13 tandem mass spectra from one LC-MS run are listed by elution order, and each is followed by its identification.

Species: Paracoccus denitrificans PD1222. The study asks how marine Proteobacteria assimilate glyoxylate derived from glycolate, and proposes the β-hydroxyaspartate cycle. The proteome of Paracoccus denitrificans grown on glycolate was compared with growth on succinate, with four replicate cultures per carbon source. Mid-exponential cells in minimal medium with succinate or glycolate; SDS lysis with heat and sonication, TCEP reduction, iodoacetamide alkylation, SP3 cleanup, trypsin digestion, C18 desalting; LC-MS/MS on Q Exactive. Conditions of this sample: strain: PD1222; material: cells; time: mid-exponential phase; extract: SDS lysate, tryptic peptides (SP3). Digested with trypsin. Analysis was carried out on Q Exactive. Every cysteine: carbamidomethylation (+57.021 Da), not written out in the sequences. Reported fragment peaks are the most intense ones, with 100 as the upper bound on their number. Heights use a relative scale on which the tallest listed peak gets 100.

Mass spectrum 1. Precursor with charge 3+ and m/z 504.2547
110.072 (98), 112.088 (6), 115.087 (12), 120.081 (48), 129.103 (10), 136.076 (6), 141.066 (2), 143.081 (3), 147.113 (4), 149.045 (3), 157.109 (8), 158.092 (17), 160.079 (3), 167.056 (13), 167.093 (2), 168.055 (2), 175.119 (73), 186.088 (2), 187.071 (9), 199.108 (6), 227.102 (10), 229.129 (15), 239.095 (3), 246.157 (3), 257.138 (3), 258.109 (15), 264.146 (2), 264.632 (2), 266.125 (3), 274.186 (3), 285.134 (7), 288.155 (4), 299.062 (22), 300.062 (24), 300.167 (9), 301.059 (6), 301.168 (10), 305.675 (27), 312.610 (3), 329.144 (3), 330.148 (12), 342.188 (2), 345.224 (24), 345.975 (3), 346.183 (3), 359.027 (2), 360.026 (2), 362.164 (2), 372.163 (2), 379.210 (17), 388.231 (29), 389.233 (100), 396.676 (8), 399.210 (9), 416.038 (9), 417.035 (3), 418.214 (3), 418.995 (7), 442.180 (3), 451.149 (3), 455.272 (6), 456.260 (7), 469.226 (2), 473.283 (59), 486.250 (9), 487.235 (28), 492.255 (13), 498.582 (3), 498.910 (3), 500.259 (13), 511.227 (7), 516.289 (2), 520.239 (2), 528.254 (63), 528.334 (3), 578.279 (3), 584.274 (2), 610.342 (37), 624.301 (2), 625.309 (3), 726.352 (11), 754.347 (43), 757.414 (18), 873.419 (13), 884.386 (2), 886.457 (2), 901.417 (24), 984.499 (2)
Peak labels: 175.119 (y1+ +R), 274.186 (y2+ +V), 345.224 (y3+ +A), 473.283 (y4+ +Q), 610.342 (y5+ +H), 305.675 (y5++), 757.414 (y6+ +F), 379.210 (y6++), 886.457 (y7+ +E), 492.255 (y8++ +P), 342.188 (b3+ +RNA), 399.210 (b4+ +G), 528.254 (b5+ +E), 264.632 (b5++), 625.309 (b6+ +P), 754.347 (b7+ +E), 901.417 (b8+ +F), 157.109 (y1-H2O+), 158.092 (y1-NH3+), 455.272 (y4-H2O+), 456.260 (y4-NH3+), 511.227 (b5-NH3+), 884.386 (b8-NH3+), 500.259 (a5+), 726.352 (a7+), 873.419 (a8+), 498.582 (p-NH3+++), 186.088 (internal NA), 187.071 (internal GE), 199.108 (internal EP-CO), 227.102 (internal EP), 257.138 (internal FH-CO), 258.109 (internal AGE), 266.125 (internal HQ), 285.134 (internal FH), 110.072 (imm H), 112.088 (imm R-NH3), 120.081 (imm F)
Suggested sequence: RNAGEPEFHQAVR (99%)
Calculated mass: 1509.7437 Da
Precursor mass error: -0.9 ppm
Cleavages seen: 10 of 12
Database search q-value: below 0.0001
Stretches of unproven order: R1-A3

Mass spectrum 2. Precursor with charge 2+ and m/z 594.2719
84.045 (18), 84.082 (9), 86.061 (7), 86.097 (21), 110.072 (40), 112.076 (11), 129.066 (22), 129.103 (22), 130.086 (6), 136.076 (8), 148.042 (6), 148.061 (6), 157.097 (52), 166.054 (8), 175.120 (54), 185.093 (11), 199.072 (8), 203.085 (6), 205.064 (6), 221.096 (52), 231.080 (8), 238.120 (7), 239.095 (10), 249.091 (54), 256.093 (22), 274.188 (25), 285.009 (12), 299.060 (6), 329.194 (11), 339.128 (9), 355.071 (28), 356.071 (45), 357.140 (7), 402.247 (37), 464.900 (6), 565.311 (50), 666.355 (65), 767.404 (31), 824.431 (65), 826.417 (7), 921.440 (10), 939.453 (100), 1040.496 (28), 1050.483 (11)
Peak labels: 175.120 (y1+ +R), 274.188 (y2+ +V), 402.247 (y3+ +Q), 565.311 (y4+ +Y), 666.355 (y5+ +T), 767.404 (y6+ +T), 824.431 (y7+ +G), 939.453 (y8+ +D), 1040.496 (y9+ +T), 249.091 (b2+ +M[Oxidation]T), 921.440 (y8-H2O+), 185.093 (b2-CH4SO+), 231.080 (b2-H2O+), 357.140 (b4-CH4SO+), 221.096 (a2+), 84.045 (imm Q-NH3), 136.076 (imm Y)
Suggested sequence: M[Oxidation]TDGTTYQVR (99%)
Calculated mass: 1186.5288 Da
Precursor mass error: +0.3 ppm
Cleavages seen: 9 of 9
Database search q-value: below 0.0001
Stretches of unproven order: none

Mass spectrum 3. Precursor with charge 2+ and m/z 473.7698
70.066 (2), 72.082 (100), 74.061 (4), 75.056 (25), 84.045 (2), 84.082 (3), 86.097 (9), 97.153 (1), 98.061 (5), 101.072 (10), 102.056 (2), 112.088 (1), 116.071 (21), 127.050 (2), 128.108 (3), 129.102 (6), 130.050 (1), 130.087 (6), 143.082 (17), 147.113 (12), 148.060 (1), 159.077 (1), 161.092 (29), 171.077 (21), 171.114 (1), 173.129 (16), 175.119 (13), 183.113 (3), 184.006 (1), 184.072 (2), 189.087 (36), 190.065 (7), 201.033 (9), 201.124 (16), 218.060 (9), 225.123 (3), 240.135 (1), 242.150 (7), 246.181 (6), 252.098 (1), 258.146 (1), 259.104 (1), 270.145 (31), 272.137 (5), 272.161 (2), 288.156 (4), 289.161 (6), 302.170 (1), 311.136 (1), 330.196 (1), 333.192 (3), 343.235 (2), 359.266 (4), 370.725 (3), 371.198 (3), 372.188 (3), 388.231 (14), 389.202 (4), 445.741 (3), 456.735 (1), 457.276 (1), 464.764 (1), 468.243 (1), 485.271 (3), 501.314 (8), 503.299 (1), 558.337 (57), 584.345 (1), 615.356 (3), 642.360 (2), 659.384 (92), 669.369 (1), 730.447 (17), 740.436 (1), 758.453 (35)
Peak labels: 175.119 (y1+ +R), 289.161 (y2+ +N), 388.231 (y3+ +V), 501.314 (y4+ +L), 558.337 (y5+ +G), 659.384 (y6+ +T), 330.196 (y6++), 758.453 (y7+ +V), 189.087 (b2+ +ST), 288.156 (b3+ +V), 389.202 (b4+ +T), 272.137 (y2-NH3+), 642.360 (y6-NH3+), 740.436 (y7-H2O+), 370.725 (y7-H2O++), 171.077 (b2-H2O+), 270.145 (b3-H2O+), 161.092 (a2+), 464.764 (p-H2O++), 159.077 (internal TG), 171.114 (internal GL), 173.129 (internal TV-CO), 183.113 (internal TV-H2O), 201.124 (internal TV), 240.135 (internal VTG-H2O), 258.146 (internal VTG), 272.161 (internal TGL), 302.170 (internal TVT), 72.082 (imm V), 74.061 (imm T), 86.097 (imm L/I), 112.088 (imm R-NH3)
Suggested sequence: STVTGLVNR (99%)
Calculated mass: 945.5243 Da
Precursor mass error: +0.7 ppm
Cleavages seen: 7 of 8
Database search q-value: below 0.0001
Stretches of unproven order: S1-T2

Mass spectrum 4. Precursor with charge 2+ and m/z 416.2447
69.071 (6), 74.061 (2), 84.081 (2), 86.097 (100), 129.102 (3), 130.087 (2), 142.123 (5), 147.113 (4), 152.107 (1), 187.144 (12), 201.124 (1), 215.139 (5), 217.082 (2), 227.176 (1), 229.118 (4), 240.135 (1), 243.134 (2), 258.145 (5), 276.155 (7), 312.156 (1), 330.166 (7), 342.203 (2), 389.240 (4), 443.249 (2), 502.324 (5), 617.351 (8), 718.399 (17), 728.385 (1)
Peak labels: 147.113 (y1+ +K), 276.155 (y2+ +E), 389.240 (y3+ +L), 502.324 (y4+ +L), 617.351 (y5+ +D), 718.399 (y6+ +T), 215.139 (b2+ +IT), 330.166 (b3+ +D), 443.249 (b4+ +L), 129.102 (y1-H2O+), 130.087 (y1-NH3+), 258.145 (y2-H2O+), 312.156 (b3-H2O+), 187.144 (a2+), 201.124 (internal DL-CO), 217.082 (internal TD), 227.176 (internal LL), 229.118 (internal DL), 243.134 (internal LE), 342.203 (internal DLL), 74.061 (imm T), 84.081 (imm K-NH3), 86.097 (imm L/I)
Suggested sequence: ITDLLEK (99%)
Calculated mass: 830.4749 Da
Precursor mass error: -0.1 ppm
Cleavages seen: 6 of 6
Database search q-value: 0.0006
Stretches of unproven order: none

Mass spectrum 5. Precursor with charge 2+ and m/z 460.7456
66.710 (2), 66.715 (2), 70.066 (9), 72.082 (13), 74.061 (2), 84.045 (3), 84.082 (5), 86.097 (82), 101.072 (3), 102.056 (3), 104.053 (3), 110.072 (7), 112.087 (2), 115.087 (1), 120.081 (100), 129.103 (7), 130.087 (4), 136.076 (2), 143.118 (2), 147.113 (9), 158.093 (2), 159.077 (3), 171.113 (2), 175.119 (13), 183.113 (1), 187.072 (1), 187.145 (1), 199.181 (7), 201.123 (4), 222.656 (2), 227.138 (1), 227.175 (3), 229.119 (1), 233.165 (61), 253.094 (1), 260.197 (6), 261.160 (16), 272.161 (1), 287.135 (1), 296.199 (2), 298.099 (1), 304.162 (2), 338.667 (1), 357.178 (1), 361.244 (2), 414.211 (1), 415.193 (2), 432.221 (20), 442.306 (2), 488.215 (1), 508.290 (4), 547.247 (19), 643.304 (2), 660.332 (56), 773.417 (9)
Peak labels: 175.119 (y1+ +R), 304.162 (y2+ +E), 432.221 (y3+ +Q), 547.247 (y4+ +D), 660.332 (y5+ +L), 773.417 (y6+ +L), 261.160 (b2+ +FL), 158.093 (y1-NH3+), 287.135 (y2-NH3+), 414.211 (y3-H2O+), 415.193 (y3-NH3+), 643.304 (y5-NH3+), 233.165 (a2+), 199.181 (internal LL-CO), 201.123 (internal LD-CO), 227.175 (internal LL), 229.119 (internal LD), 357.178 (internal LDQ), 84.045 (imm E-H2O), 86.097 (imm L/I), 101.072 (imm Q), 102.056 (imm E), 112.087 (imm R-NH3), 120.081 (imm F)
Suggested sequence: FLLDQER (99%)
Calculated mass: 919.4763 Da
Precursor mass error: +0.3 ppm
Cleavages seen: 6 of 6
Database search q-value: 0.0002
Stretches of unproven order: none

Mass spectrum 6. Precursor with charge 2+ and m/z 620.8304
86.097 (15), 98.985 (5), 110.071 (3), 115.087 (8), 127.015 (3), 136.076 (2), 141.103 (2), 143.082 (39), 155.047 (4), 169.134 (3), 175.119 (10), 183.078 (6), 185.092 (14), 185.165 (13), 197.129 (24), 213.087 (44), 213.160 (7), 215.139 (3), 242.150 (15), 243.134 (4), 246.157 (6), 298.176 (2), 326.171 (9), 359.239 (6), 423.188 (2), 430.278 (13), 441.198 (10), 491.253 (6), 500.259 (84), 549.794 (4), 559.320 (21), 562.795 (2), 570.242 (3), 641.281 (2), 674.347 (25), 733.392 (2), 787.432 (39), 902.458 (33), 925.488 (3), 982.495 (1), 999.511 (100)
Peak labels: 175.119 (y1+ +R), 246.157 (y2+ +A), 359.239 (y3+ +L), 430.278 (y4+ +A), 559.320 (y5+ +E), 674.347 (y6+ +D), 787.432 (y7+ +L), 902.458 (y8+ +D), 999.511 (y9+ +P), 500.259 (y9++), 549.794 (y10++ +V), 143.082 (b2+ +AA), 242.150 (b3+ +V), 491.253 (y9-H2O++), 115.087 (a2+), 169.134 (internal VP-CO), 185.092 (internal PD-CO), 197.129 (internal VP), 213.087 (internal PD), 326.171 (internal PDL), 441.198 (internal PDLD), 570.242 (internal PDLDE), 641.281 (internal PDLDEA), 86.097 (imm L/I)
Suggested sequence: AAVPDLDEALAR (99%)
Calculated mass: 1239.6459 Da
Precursor mass error: +0.3 ppm
Cleavages seen: 10 of 11
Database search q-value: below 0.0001
Stretches of unproven order: none

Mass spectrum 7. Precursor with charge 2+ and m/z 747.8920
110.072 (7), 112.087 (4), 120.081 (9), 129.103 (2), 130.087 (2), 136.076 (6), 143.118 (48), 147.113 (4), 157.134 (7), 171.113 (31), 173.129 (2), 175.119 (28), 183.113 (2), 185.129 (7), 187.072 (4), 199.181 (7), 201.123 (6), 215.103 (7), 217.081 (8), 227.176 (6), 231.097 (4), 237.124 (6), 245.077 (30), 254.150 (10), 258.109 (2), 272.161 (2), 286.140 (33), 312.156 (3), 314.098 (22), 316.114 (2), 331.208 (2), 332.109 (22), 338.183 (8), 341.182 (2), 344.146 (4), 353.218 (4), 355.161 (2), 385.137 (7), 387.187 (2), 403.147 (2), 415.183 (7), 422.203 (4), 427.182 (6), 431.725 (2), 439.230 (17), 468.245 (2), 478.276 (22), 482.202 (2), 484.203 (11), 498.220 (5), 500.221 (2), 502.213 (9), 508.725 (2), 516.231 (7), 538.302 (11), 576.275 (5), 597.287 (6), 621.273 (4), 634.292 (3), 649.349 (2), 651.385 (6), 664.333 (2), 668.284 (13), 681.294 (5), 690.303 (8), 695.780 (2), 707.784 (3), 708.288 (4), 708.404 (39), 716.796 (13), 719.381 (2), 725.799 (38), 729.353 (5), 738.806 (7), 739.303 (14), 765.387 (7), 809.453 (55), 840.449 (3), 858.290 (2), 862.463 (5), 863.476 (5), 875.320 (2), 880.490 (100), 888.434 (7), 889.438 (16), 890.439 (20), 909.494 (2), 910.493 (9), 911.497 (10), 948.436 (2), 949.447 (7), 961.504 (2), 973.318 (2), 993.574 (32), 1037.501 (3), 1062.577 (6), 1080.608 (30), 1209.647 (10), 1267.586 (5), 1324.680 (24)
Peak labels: 175.119 (y1+ +R), 338.183 (y2+ +Y), 439.230 (y3+ +T), 538.302 (y4+ +V), 651.385 (y5+ +L), 708.404 (y6+ +G), 809.453 (y7+ +T), 880.490 (y8+ +A), 993.574 (y9+ +I), 1080.608 (y10+ +S), 1209.647 (y11+ +E), 1324.680 (y12+ +D), 171.113 (b2+ +AV), 286.140 (b3+ +D), 415.183 (b4+ +E), 502.213 (b5+ +S), 422.203 (y3-NH3+), 484.203 (b5-H2O+), 597.287 (b6-H2O+), 143.118 (a2+), 387.187 (a4+), 157.134 (internal IA-CO), 173.129 (internal SI-CO), 183.113 (internal SI-H2O), 185.129 (internal IA), 201.123 (internal SI), 215.103 (internal VD), 217.081 (internal ES), 245.077 (internal DE), 254.150 (internal SIA-H2O), 272.161 (internal SIA), 314.098 (internal DES-H2O), 332.109 (internal DES), 344.146 (internal VDE), 112.087 (imm R-NH3), 136.076 (imm Y)
Suggested sequence: AVDESIATGLVTYR (99%)
Calculated mass: 1493.7726 Da
Precursor mass error: -2.1 ppm
Cleavages seen: 12 of 13
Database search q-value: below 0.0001
Stretches of unproven order: A1-V2

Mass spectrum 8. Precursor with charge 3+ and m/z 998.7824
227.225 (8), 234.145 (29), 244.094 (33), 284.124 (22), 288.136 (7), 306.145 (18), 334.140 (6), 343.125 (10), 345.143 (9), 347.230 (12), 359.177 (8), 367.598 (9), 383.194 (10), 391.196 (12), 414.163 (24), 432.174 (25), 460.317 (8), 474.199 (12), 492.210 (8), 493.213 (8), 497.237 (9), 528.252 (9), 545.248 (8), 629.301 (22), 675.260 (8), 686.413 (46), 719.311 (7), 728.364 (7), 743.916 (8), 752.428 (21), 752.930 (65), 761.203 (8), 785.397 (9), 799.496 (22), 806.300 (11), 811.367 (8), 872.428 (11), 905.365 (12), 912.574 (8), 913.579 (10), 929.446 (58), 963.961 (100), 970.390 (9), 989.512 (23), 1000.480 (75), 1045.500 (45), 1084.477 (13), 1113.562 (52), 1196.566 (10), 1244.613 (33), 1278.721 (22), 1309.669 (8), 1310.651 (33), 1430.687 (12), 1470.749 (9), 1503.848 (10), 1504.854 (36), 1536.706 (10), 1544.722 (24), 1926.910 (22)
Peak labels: 391.196 (y3+ +SER), 528.252 (y4+ +H), 629.301 (y5+ +T), 728.364 (y6+ +V), 785.397 (y7+ +G), 872.428 (y8+ +S), 929.446 (y9+ +G), 1000.480 (y10+ +A), 1113.562 (y11+ +I), 1244.613 (y12+ +M), 1430.687 (y13+ +W), 1544.722 (y14+ +N), 1926.910 (y18+), 963.961 (y18++), 1045.500 (y19++ +Y), 432.174 (b5+), 675.260 (b7+ +DQ), 806.300 (b8+ +M), 905.365 (b9+ +V), 306.145 (y5-H2O++), 343.125 (b4-H2O+), 414.163 (b5-H2O+), 244.094 (internal DQ), 284.124 (internal PGE), 345.143 (internal TGAD), 359.177 (internal QMV), 383.194 (internal PGEV), 474.199 (internal DQMV), 497.237 (internal PGEVN)
Suggested sequence: DSTGADQMVYPGEVNWMIAGSGVTHSER (99%)
Calculated mass: 2993.3284 Da
Precursor mass error: -1.0 ppm
Cleavages seen: 17 of 27
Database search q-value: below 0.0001
Stretches of unproven order: D1-A5, D6-Q7, P11-V14, S26-R28

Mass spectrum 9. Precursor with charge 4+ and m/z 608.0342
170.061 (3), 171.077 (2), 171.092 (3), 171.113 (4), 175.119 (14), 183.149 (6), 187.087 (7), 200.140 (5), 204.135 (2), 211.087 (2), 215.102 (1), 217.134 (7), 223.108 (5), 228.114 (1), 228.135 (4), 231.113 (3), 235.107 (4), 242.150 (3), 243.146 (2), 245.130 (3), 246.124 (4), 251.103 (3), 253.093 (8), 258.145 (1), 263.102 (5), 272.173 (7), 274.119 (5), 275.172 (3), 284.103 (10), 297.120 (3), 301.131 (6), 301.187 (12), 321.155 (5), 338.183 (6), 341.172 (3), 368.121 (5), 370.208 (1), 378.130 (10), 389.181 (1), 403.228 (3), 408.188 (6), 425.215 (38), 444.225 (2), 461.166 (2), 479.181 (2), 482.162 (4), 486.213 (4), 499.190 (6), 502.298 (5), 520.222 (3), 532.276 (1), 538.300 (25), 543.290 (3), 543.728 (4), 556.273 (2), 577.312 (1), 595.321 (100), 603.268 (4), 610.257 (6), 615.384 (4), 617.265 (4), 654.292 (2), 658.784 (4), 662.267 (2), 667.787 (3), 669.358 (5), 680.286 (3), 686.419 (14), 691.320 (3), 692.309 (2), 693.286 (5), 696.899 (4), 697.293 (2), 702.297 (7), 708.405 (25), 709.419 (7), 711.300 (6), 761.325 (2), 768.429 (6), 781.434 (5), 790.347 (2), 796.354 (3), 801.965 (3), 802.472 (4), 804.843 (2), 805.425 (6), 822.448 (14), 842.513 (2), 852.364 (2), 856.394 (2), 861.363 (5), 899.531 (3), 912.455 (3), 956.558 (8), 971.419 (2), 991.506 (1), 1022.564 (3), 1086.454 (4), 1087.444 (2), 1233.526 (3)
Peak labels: 175.119 (y1+ +R), 338.183 (y2+ +Y), 425.215 (y3+ +S), 538.300 (y4+ +L), 595.321 (y5+ +G), 708.405 (y6+ +L), 822.448 (y7+ +N), 253.093 (b2+ +HD), 368.121 (b3+ +D), 482.162 (b4+ +N), 610.257 (b5+ +K), 856.394 (b7+ +VF), 971.419 (b8+ +D), 486.213 (b8++), 1086.454 (b9+ +D), 543.728 (b9++), 1233.526 (b10+ +F), 617.265 (b10++), 667.787 (b11++ +T), 711.300 (b12++ +S), 861.363 (b14++ +WN), 321.155 (y2-NH3+), 408.188 (y3-NH3+), 577.312 (y5-H2O+), 805.425 (y7-NH3+), 991.506 (y8-NH3+), 297.120 (b5-NH3++), 691.320 (b6-H2O+), 658.784 (b11-H2O++), 702.297 (b12-H2O++), 852.364 (b14-H2O++), 171.113 (internal LG), 200.140 (internal NL-CO), 223.108 (internal SY-CO), 228.135 (internal NL), 235.107 (internal FD-CO), 243.146 (internal NK), 246.124 (internal SW-CO), 251.103 (internal SY), 258.145 (internal GLS), 263.102 (internal FD), 274.119 (internal SW), 301.131 (internal WN), 378.130 (internal FDD), 479.181 (internal DDFT)
Suggested sequence: HDDNKVFDDFTSWNLGLSYR (99%)
Calculated mass: 2428.1084 Da
Precursor mass error: -0.3 ppm
Cleavages seen: 17 of 19
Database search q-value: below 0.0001
Stretches of unproven order: H1-D2, V6-F7

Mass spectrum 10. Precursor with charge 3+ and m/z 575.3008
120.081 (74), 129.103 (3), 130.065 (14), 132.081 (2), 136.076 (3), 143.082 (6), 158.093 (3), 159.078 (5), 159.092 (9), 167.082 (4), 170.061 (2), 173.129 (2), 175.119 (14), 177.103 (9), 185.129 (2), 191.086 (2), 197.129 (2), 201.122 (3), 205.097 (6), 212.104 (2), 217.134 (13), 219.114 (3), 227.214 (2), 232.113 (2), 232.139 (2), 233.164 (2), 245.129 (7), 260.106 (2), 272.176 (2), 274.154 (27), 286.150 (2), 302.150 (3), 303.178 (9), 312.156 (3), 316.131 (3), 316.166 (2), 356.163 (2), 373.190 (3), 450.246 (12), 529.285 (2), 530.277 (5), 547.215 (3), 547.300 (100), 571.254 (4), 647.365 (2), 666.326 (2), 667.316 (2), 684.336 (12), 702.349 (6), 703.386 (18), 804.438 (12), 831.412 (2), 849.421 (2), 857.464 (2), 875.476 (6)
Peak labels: 175.119 (y1+ +R), 232.139 (y2+ +G), 303.178 (y3+ +A), 450.246 (y4+ +F), 547.300 (y5+ +P), 274.154 (y5++), 703.386 (y7+ +GV), 804.438 (y8+ +T), 875.476 (y9+ +A), 260.106 (b2+ +QM), 373.190 (b3+ +I), 702.349 (b6+ +ESI), 849.421 (b7+ +F), 158.093 (y1-NH3+), 286.150 (y3-NH3+), 530.277 (y5-NH3+), 857.464 (y9-H2O+), 356.163 (b3-NH3+), 571.254 (b5-H2O+), 684.336 (b6-H2O+), 831.412 (b7-H2O+), 232.113 (a2+), 159.078 (internal TG), 173.129 (internal SI-CO), 197.129 (internal VP), 201.122 (internal SI), 217.134 (internal PF-CO), 219.114 (internal FA), 245.129 (internal PF), 316.166 (internal PFA), 120.081 (imm F)
Suggested sequence: QMIESIFATGVPFAGR (99%)
Calculated mass: 1722.8763 Da
Precursor mass error: +2.5 ppm
Cleavages seen: 11 of 15
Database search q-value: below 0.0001
Stretches of unproven order: Q1-M2, E4-I6, G10-V11

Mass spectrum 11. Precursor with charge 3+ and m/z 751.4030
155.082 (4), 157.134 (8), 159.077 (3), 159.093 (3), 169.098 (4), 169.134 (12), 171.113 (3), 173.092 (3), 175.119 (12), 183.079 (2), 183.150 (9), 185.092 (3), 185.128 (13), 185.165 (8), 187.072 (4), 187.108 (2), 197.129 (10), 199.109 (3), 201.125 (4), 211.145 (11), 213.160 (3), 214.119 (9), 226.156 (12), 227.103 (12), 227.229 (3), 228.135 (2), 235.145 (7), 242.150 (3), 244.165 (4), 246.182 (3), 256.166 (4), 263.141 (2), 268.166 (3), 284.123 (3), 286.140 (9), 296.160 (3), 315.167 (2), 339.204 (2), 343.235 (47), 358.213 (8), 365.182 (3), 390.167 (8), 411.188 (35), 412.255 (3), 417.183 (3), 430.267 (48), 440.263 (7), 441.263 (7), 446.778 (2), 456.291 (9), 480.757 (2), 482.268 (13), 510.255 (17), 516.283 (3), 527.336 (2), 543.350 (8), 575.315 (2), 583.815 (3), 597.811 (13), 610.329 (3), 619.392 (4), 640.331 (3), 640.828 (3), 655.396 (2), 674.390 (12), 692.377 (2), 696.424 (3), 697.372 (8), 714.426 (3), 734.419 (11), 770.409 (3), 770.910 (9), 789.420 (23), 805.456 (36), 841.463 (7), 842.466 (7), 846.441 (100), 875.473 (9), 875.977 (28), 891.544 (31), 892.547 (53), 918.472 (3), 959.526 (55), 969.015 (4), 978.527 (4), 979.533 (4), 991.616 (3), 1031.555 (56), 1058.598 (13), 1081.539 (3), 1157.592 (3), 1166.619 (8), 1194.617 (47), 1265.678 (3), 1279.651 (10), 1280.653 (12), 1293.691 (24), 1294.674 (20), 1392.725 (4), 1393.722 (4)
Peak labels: 246.182 (y2+ +VK), 343.235 (y3+ +P), 430.267 (y4+ +S), 543.350 (y5+ +I), 674.390 (y6+ +M), 789.420 (y7+ +D), 846.441 (y8+ +G), 959.526 (y9+ +I), 1058.598 (y10+ +V), 185.128 (b2+ +LA), 256.166 (b3+ +A), 619.392 (b6+ +LLH), 734.419 (b7+ +D), 805.456 (b8+ +A), 1031.555 (b10+ +PE), 516.283 (b10++), 1194.617 (b11+ +Y), 597.811 (b11++), 1293.691 (b12+ +V), 412.255 (y4-H2O+), 157.134 (a2+), 1166.619 (a11+), 159.077 (internal DA-CO), 169.098 (internal AP), 169.134 (internal PV-CO), 171.113 (internal IG), 185.092 (internal SP), 185.165 (internal VI-CO), 187.072 (internal DA), 197.129 (internal PV), 199.109 (internal PE-CO), 201.125 (internal IS), 213.160 (internal VI), 227.103 (internal PE), 235.145 (internal YV-CO), 263.141 (internal YV), 284.123 (internal DAP), 286.140 (internal IGD), 390.167 (internal PEY), 417.183 (internal IGDM)
Suggested sequence: LAALLHDAPEYVIGDMISPVK (95%)
Calculated mass: 2251.1922 Da
Precursor mass error: -2.2 ppm
Cleavages seen: 15 of 20
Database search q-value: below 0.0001
Stretches of unproven order: L1-A2, L4-H6, P9-E10, V20-K21

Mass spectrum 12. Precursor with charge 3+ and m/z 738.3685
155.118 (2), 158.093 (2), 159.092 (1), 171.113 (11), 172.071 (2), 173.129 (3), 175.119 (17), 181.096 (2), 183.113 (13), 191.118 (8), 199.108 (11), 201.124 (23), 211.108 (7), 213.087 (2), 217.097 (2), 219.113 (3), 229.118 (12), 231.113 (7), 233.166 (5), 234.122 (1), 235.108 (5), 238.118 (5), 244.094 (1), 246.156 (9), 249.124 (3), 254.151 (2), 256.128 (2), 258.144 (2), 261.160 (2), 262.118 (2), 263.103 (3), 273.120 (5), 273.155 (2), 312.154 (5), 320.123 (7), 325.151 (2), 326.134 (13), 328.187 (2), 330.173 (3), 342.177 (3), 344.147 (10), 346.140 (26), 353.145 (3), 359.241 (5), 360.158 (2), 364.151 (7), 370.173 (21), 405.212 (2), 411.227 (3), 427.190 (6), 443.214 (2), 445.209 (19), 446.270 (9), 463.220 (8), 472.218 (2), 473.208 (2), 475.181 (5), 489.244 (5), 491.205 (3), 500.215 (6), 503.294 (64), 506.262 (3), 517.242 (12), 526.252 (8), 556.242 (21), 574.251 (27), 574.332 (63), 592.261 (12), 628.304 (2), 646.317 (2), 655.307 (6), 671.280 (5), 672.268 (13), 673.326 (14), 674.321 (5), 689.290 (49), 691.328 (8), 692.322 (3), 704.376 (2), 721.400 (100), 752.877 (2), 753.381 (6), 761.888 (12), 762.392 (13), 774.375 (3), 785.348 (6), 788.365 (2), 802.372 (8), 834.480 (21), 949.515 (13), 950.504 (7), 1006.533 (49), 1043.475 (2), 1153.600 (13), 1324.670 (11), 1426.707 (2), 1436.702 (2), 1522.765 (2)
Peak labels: 175.119 (y1+ +R), 246.156 (y2+ +A), 359.241 (y3+ +I), 446.270 (y4+ +S), 503.294 (y5+ +G), 574.332 (y6+ +A), 721.400 (y7+ +F), 834.480 (y8+ +I), 949.515 (y9+ +D), 1006.533 (y10+ +G), 1153.600 (y11+ +F), 1324.670 (y13+ +GN), 1522.765 (y15+ +PT), 761.888 (y15++), 229.118 (b2+ +EV), 344.147 (b3+ +D), 592.261 (b5+ +FT), 691.328 (b6+ +V), 158.093 (y1-NH3+), 704.376 (y7-NH3+), 752.877 (y15-H2O++), 753.381 (y15-NH3++), 211.108 (b2-H2O+), 326.134 (b3-H2O+), 473.208 (b4-H2O+), 574.251 (b5-H2O+), 673.326 (b6-H2O+), 1043.475 (b10-NH3+), 201.124 (a2+), 171.113 (internal PT-CO), 172.071 (internal GN), 181.096 (internal PT-H2O), 191.118 (internal FA-CO), 199.108 (internal PT), 219.113 (internal FA), 231.113 (internal FT-H2O), 233.166 (internal IF-CO), 234.122 (internal NF-CO), 235.108 (internal DF-CO), 238.118 (internal PTG-H2O), 249.124 (internal FT), 256.128 (internal PTG), 258.144 (internal GSI), 261.160 (internal IF), 262.118 (internal NF), 263.103 (internal DF), 273.120 (internal TGN), 320.123 (internal FGD), 346.140 (internal DFT-H2O), 364.151 (internal DFT), 370.173 (internal PTGN), 463.220 (internal VDFT), 517.242 (internal PTGNF), 762.392 (y15++ iso1)
Suggested sequence: EVDFTVPTGNFGDIFAGSIAR (99%)
Calculated mass: 2212.0800 Da
Precursor mass error: +1.6 ppm
Cleavages seen: 16 of 20
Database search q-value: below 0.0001
Stretches of unproven order: E1-V2, F4-T5, P7-T8, G9-N10

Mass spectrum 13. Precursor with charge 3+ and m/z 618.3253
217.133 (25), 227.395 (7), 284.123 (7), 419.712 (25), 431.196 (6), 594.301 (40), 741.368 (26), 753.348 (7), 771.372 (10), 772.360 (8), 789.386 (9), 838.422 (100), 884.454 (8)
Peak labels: 594.301 (y5+), 741.368 (y6+ +F), 838.422 (y7+ +P), 419.712 (y7++), 284.123 (b3+ +DPA), 431.196 (b4+ +F), 789.386 (b8+), 771.372 (b8-H2O+), 884.454 (b9-H2O+)
Suggested sequence: DPAFSLGTLLPFGFNTR (90%)
Calculated mass: 1851.9519 Da
Precursor mass error: +1.2 ppm
Cleavages seen: 6 of 16
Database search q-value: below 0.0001
Stretches of unproven order: D1-A3, S5-T8, G13-R17